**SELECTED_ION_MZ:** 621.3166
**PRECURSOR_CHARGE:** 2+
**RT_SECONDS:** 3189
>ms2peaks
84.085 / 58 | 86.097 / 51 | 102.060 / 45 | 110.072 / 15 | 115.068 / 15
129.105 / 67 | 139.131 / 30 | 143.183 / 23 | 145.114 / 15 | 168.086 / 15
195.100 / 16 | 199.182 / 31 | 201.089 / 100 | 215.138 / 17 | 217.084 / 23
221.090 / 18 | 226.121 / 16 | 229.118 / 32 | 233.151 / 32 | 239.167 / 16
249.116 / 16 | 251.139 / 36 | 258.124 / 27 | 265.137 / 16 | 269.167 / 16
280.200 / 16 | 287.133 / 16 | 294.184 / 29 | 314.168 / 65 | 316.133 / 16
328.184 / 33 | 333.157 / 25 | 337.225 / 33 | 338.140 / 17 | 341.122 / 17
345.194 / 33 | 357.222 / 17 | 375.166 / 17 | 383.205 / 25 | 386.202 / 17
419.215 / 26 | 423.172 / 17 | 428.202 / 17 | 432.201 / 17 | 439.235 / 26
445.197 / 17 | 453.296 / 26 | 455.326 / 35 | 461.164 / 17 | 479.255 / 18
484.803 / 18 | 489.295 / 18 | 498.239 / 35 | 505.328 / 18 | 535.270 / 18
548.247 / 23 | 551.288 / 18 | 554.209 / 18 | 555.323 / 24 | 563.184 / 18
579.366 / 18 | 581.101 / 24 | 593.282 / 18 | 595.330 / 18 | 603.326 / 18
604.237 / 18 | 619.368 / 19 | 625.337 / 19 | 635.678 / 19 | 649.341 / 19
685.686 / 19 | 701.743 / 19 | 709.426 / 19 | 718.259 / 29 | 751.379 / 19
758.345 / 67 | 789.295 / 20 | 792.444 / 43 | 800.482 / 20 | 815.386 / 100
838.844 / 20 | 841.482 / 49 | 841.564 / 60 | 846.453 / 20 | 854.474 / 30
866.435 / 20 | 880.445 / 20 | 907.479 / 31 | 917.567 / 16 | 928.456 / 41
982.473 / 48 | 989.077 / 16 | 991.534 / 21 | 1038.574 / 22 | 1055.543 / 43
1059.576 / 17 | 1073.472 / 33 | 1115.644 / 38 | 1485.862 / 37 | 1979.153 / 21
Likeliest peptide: AELLGPYGM[+15.9949]KF 0.99
Modified residues: oxidation on M9
Elemental formula: C58H88N12O16S
Monoisotopic mass: 1240.6162 Da
Intensity explained: 19%
Cleavages seen: 6 of 10
Peaks accounted for: y2 at 294.184, y4 at 498.239, y6 at 758.345, y7 at 815.386, y8 at 928.456, b2 at 201.089, b3 at 314.168, y7-CH4SO at 751.379, immonium L/I at 86.097

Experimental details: Origin (species): Homo sapiens. Sample conditions: strain: LCL 721.220; material: B-lymphoblast cell line; genotype: HLA-B*44:05 W147A mutant with tapasin; extract: MHC class I immunoaffinity purified peptides, acid eluted; fraction: 1. Digestion enzyme: none used. Spectrometer: TripleTOF 5600.